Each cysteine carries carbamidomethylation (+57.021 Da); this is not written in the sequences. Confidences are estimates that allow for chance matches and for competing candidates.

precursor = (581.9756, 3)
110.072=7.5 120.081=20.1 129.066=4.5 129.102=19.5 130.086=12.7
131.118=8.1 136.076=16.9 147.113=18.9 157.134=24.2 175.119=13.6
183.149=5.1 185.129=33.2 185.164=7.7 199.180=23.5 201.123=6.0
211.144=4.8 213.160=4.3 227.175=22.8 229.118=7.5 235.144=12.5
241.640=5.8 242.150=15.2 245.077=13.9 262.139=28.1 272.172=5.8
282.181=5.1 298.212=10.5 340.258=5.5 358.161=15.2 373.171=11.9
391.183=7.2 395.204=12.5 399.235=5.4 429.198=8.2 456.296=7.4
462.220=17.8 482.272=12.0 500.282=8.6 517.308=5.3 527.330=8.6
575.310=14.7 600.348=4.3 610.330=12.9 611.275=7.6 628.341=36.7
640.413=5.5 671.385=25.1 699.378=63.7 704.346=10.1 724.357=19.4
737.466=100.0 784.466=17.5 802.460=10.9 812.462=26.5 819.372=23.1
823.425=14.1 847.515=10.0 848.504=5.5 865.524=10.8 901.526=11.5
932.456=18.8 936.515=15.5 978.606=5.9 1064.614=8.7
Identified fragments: 147.113 is y_1+ +K, 262.139 is y_2+ +D, 391.183 is y_3+ +E, 462.220 is y_4+ +A, 704.346 is y_6+ +EL, 819.372 is y_7+ +D, 932.456 is y_8+ +L, 399.235 is b_3+ +REL, 500.282 is b_4+ +T, 628.341 is b_5+ +Q, 699.378 is b_6+ +A, 812.462 is b_7+ +L, 129.102 is y_1-H2O+, 130.086 is y_1-NH3+, 373.171 is y_3-H2O+, 482.272 is b_4-H2O+, 241.640 is b_4-H2O++, 610.330 is b_5-H2O+, 600.348 is a_5+, 671.385 is a_6+, 784.466 is a_7+, 298.212 is internal-ALL, 358.161 is internal-LDE, 429.198 is internal-DELA
Possible identities:
* RELTQALLDELAEDK [confident]
PTMs: none | Chemical formula: C74H126N20O28 | Precursor error: -0.0 ppm | Bonds covered: 11 of 14 | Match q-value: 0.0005 | Neutral mass: 1742.905 Da

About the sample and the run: Species in the dataset: Spodoptera frugiperda and Trichoplusia ni. Experimental condition: strain: Sf21; material: cells; extract: tryptic peptides, high pH reversed-phase prefractionated; method: MaxQuant Andromeda peak list, HCD FTMS. The digesting enzyme was trypsin. These are deconvoluted peaks, so an ion of higher charge, the precursor included, can appear at its 1+ m/z.